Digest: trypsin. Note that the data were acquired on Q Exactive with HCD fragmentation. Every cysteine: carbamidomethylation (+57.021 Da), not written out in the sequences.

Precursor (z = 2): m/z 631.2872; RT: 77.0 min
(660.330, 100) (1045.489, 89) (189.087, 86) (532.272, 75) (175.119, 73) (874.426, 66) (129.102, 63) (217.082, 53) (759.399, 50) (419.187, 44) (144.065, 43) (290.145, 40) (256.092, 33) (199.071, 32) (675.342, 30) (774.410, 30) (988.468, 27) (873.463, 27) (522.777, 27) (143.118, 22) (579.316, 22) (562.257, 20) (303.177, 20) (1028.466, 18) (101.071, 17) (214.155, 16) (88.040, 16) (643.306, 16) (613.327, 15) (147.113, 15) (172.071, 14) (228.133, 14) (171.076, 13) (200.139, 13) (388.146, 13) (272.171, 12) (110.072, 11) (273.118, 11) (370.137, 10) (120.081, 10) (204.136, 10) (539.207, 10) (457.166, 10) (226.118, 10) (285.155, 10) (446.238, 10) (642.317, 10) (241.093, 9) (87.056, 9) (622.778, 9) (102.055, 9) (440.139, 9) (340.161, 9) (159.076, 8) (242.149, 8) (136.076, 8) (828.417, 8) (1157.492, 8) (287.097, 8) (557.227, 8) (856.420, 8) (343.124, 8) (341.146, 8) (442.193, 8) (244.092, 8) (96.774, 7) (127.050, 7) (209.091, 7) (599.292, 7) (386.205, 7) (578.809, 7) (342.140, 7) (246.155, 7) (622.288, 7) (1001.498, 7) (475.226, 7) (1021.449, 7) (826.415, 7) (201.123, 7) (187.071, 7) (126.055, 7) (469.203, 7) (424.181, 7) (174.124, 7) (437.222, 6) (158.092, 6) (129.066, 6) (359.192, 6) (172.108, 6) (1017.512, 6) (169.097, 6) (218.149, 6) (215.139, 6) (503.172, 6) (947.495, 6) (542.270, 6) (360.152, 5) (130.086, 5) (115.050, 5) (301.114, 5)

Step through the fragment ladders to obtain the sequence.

A neutral mass of 1260.560 Da follows from the precursor at m/z 631.2872 with charge 2+.

Reading the y ions from the C-terminus, with water plus a proton (19.018) as the start:
y1 175.119: +156.101 = R
y2 290.145: +115.026 = D
y3 419.187: +129.042 = E
y4 532.272: +113.085 = L/I
y5 660.330: +128.058 = Q
y6 759.399: +99.069 = V
y7 874.426: +115.027 = maybe D
y8 988.468: +114.042 = N
y9 1045.489: +57.021 = G
Between the last y ion and the whole peptide (MH+): 216.08 = perhaps D + T, or E + S (order unknown)

b series, N-terminal residue first, counted from a proton (1.007):
b2 217.082: +216.075 = perhaps D + T, or E + S (order unknown)
b4 388.146: +171.064 = perhaps G + N (order unknown)
b5 503.172: +115.026 = maybe D

Putting the steps together: (216.075 Da)GN(115.026 Da)VQLEDR. This is not a full sequence. I and L are not distinguished.

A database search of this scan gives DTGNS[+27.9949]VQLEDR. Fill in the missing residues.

216.075 Da is DT, whose residues add up to 216.075.
115.026 Da is S[+27.9949], whose residues add up to 115.027.
Total: 1260.558 Da calculated, 1260.560 Da from the precursor.

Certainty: probable, 90%
Peaks accounted for: 175.119 [y1], 290.145 [y2], 419.187 [y3], 532.272 [y4], 660.330 [y5], 759.399 [y6], 874.426 [y7], 988.468 [y8], 1045.489 [y9], 217.082 [b2], 388.146 [b4], 503.172 [b5], 158.092 [y1-NH3], 273.118 [y2-NH3], 642.317 [y5-H2O], 643.306 [y5-NH3], 856.420 [y7-H2O], 1028.466 [y9-NH3], 199.071 [b2-H2O], 256.092 [b3-H2O], 370.137 [b4-H2O], 88.040 [a1], 189.087 [a2], 360.152 [a4], 622.778 [prec-NH3++], 159.076 [internal TG], 172.071 [internal GN], 200.139 [internal VQ-CO], 214.155 [internal QL-CO], 228.133 [internal VQ], 242.149 [internal QL], 287.097 [internal GNS[+27.9949]], 87.056 [Imm-N], 101.071 [Imm-Q], 102.055 [Imm-E]